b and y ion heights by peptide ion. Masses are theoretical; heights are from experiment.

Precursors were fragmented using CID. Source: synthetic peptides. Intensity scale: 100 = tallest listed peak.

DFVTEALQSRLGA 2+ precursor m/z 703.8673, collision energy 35
260.160 = 6 [y3];
263.103 = 2 [b2];
316.180 = 1 [y6^2];
362.171 = 2 [b3];
408.240 = 1 [y8^2];
416.262 = 9 [y4];
463.219 = 6 [b4];
503.294 = 20 [y5];
523.285 = 2 [y10^2];
572.820 = 7 [y11^2];
574.291 = 42 [b10^2];
592.261 = 3 [b5];
630.833 = 45 [b11^2];
631.352 = 45 [y6];
659.344 = 100 [b12^2];
663.298 = 9 [b6];
744.436 = 11 [y7];
776.383 = 14 [b7];
815.473 = 8 [y8];
904.441 = 12 [b8];
944.516 = 6 [y9];
991.473 = 7 [b9];
1045.564 = 7 [y10];
1144.632 = 2 [y11];
1147.574 = 34 [b10];
1260.658 = 2 [b11];
1317.680 = 1 [b12]

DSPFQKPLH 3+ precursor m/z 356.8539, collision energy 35
135.084 = 1 [y2^2];
156.077 = 9 [y1];
183.610 = 1 [y3^2];
203.066 = 10 [b2];
247.658 = 6 [y4^2];
269.161 = 2 [y2];
300.119 = 1 [b3];
352.174 = 1 [b6^2];
366.214 = 7 [y3];
385.221 = 13 [y6^2];
433.748 = 100 [y7^2];
447.187 = 1 [b4];
457.243 = 4 [b8^2];
477.264 = 2 [y8^2];
494.309 = 1 [y4];
575.246 = 1 [b5];
622.367 = 1 [y5];
703.341 = 1 [b6];
769.436 = 1 [y6]

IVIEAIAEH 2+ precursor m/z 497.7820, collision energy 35
156.077 = 2 [y1];
213.160 = 37 [b2];
235.124 = 1 [y4^2];
270.642 = 1 [y5^2];
285.119 = 2 [y2];
326.244 = 7 [b3];
335.164 = 1 [y6^2];
356.156 = 15 [y3];
391.706 = 32 [y7^2];
441.240 = 1 [y8^2];
455.286 = 9 [b4];
469.241 = 15 [y4];
526.324 = 11 [b5];
540.278 = 25 [y5];
639.408 = 8 [b6];
669.320 = 30 [y6];
710.445 = 3 [b7];
782.404 = 100 [y7];
839.487 = 2 [b8];
881.473 = 4 [y8]

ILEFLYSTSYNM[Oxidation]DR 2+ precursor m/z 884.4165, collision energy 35
290.146 = 4 [y2];
356.218 = 5 [b3];
437.181 = 5 [y3];
451.687 = 1 [y7^2];
503.286 = 20 [b4];
551.224 = 41 [y4];
576.735 = 1 [y9^2];
616.370 = 26 [b5];
633.277 = 1 [y10^2];
706.811 = 2 [y11^2];
714.288 = 47 [y5];
771.332 = 11 [y12^2];
779.434 = 58 [b6];
801.320 = 71 [y6];
827.875 = 1 [y13^2];
866.466 = 54 [b7];
902.367 = 46 [y7];
967.513 = 10 [b8];
989.399 = 100 [y8];
1054.546 = 10 [b9];
1152.463 = 92 [y9];
1217.609 = 5 [b10];
1265.547 = 17 [y10];
1331.652 = 4 [b11];
1412.615 = 13 [y11];
1478.687 = 5 [b12];
1541.658 = 5 [y12];
1593.714 = 3 [b13];
1654.742 = 1 [y13]

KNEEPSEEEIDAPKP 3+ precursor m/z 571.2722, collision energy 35
171.113 = 1 [y3^2];
243.145 = 1 [b2];
244.166 = 2 [y2];
251.119 = 1 [b4^2];
264.145 = 1 [y5^2];
320.687 = 2 [y6^2];
341.218 = 8 [y3];
343.161 = 1 [b6^2];
372.188 = 1 [b3];
385.208 = 1 [y7^2];
407.682 = 1 [b7^2];
412.255 = 7 [y4];
449.729 = 2 [y8^2];
472.204 = 4 [b8^2];
501.230 = 8 [b4];
514.251 = 4 [y9^2];
527.282 = 21 [y5];
536.725 = 10 [b9^2];
593.267 = 21 [b10^2];
598.283 = 1 [b5];
606.293 = 3 [y11^2];
640.366 = 8 [y6];
650.781 = 11 [b11^2];
685.315 = 3 [b6];
686.299 = 24 [b12^2];
734.826 = 6 [b13^2];
735.336 = 6 [y13^2];
769.409 = 4 [y7];
792.357 = 2 [y14^2];
798.873 = 100 [b14^2];
814.358 = 3 [b7];
898.452 = 2 [y8];
943.400 = 2 [b8];
1027.494 = 1 [y9];
1072.443 = 3 [b9];
1185.527 = 1 [b10];
1300.554 = 1 [b11];
1371.591 = 2 [b12]